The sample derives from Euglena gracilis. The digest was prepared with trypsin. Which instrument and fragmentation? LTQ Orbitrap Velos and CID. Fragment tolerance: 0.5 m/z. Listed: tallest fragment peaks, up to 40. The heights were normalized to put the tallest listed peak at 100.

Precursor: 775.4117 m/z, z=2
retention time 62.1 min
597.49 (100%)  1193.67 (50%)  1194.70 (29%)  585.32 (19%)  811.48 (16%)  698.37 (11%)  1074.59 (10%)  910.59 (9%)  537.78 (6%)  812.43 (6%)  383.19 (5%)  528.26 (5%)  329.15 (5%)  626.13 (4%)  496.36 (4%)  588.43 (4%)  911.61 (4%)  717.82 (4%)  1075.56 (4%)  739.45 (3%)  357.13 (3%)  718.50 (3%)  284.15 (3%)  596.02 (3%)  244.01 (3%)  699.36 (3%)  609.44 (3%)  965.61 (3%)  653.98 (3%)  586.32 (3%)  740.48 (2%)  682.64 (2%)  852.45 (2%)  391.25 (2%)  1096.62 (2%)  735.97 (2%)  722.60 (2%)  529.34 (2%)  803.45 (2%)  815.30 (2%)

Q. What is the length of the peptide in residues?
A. A total of 14 residues.

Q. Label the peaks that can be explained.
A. b3 244.01; a4 329.15; b4 357.13; y3 391.25; y4 528.26; y4 13C 529.34; y5 585.32; y5 13C 586.32; y10-H2O++ 588.43; y10++ 597.49; y11++ 653.98; y12++ 682.64; y6 698.37; y6 13C 699.36; y13++ 717.82; b7 739.45; y7 811.48; y7 13C 812.43; b8 852.45; y8 910.59; y8 13C 911.61; b9 965.61; y9 1096.62; y10 1193.67; y10 13C 1194.70

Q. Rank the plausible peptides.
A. DAGIPWVILGHSER 99%

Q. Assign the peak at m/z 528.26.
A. The annotation at m/z 528.26 is y4, which stands for the last 4 residues (HSER), charge 1+.

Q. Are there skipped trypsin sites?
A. No site was missed.